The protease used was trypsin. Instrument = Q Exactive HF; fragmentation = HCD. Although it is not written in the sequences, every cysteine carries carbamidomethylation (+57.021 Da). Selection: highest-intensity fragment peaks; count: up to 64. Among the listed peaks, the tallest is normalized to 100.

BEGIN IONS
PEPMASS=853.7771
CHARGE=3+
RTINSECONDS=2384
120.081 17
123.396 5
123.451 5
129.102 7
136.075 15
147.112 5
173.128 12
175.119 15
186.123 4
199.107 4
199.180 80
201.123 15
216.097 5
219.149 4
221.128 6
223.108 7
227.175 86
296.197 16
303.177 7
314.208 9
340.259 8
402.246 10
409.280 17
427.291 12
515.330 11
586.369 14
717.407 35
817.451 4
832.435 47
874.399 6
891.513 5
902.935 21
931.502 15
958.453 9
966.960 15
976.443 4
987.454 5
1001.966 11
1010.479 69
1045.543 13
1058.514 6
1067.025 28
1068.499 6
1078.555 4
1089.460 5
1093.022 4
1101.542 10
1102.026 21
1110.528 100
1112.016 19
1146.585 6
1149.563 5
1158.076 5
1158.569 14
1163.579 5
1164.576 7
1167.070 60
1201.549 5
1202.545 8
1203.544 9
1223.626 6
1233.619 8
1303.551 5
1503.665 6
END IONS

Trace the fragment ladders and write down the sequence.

For precursor m/z 853.7771 and charge 3+: neutral mass 2558.309 Da.

y series from the C-terminal end, starting value H2O + H+ (19.018):
y1 175.119: +156.101 = R
y2 303.177: +128.058 = Q
y3 402.246: +99.069 = V
y4 515.330: +113.084 = L/I
y5 586.369: +71.039 = A
y6 717.407: +131.038 = M
y7 832.435: +115.028 = D
y8 931.502: +99.067 = V
y9 1045.543: +114.041 = N
y10 1146.585: +101.042 = T
y11 1233.619: +87.034 = S
The whole peptide (MH+) lies 1325.70 above the last y ion, matching a gap of unknown composition

b series (read from the N-terminus; start 1.007, a proton):
b2 227.175: +226.168 = maybe L/I + L/I
b3 340.259: +113.084 = L/I
b4 427.291: +87.032 = S

The complement of y 1233.619 lies 899.41 from b 427.291: a gap of unknown composition

Putting the steps together: [226.168]LS[899.41]STNVDMALVQR. This is not a full sequence. L is written for L/I.

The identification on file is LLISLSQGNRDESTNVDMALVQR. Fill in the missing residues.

226.168 = LL (calculated 226.168)
899.41 = LSQGNRDE (calculated 899.410)
Whole peptide: calculated 2558.312 Da, measured 2558.309.

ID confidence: 99%
Interpreted peaks: 173.128 (internal IS-CO), 175.119 (y1), 199.180 (a2), 201.123 (internal IS), 216.097 (internal SQ), 227.175 (b2), 296.197 (internal LIS-H2O), 303.177 (y2), 314.208 (internal LIS), 340.259 (b3), 402.246 (y3), 409.280 (b4-H2O), 427.291 (b4), 515.330 (y4), 586.369 (y5), 717.407 (y6), 832.435 (y7), 902.935 (y16^2+), 931.502 (y8), 958.453 (y17-NH3^2+), 966.960 (y17^2+), 1001.966 (y18-NH3^2+), 1010.479 (y18^2+), 1045.543 (y9), 1058.514 (y19-NH3^2+), 1067.025 (y19^2+), 1101.542 (y20-H2O^2+), 1102.026 (y20-NH3^2+), 1110.528 (y20^2+), 1146.585 (y10), 1158.076 (y21-H2O^2+), 1158.569 (y21-NH3^2+), 1167.070 (y21^2+), 1223.626 (y22^2+), 1233.619 (y11)